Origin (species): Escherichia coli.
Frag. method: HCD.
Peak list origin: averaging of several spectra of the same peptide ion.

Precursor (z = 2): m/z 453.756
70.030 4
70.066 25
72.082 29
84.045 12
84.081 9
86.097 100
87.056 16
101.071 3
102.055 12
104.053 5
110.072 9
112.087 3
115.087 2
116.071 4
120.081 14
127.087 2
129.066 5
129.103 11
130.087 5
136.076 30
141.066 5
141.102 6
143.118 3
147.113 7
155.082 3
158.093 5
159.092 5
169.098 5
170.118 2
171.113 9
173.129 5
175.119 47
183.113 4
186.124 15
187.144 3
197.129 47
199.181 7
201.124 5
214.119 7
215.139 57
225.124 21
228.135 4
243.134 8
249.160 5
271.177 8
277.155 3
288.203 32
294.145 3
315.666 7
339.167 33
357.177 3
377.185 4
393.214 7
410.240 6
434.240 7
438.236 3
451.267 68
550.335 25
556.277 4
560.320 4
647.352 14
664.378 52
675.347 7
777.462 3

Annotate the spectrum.
Imm-V = 72.08, Imm-E-H2O = 84.05, Imm-L/I = 86.10, Imm-N = 87.06, a1 = 102.06, Imm-R-NH3 = 112.09, Imm-Y = 136.08, y1-NH3 = 158.09, y1 = 175.12, internal-NV-CO = 186.12, internal-NV = 214.12, a2 = 215.14, b2-H2O = 225.12, internal-LN = 228.14, b2 = 243.13, internal-YL-CO = 249.16, y2-NH3 = 271.18, internal-YL = 277.16, y2 = 288.20, b3-H2O = 339.17, b3 = 357.18, internal-NVY = 377.19, y3-NH3 = 434.24, b4-H2O = 438.24, y3 = 451.27, y4 = 550.34, y5-NH3 = 647.35, y5 = 664.38, y6 = 777.46

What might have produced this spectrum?
1. ELNVYLR	99%

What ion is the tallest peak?
m/z 86.097 is labelled Imm-L/I, which refers to the immonium ion of leucine or isoleucine.

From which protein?
RNA polymerase sigma factor RpoS (rpoS, P13445), residues 174 to 180.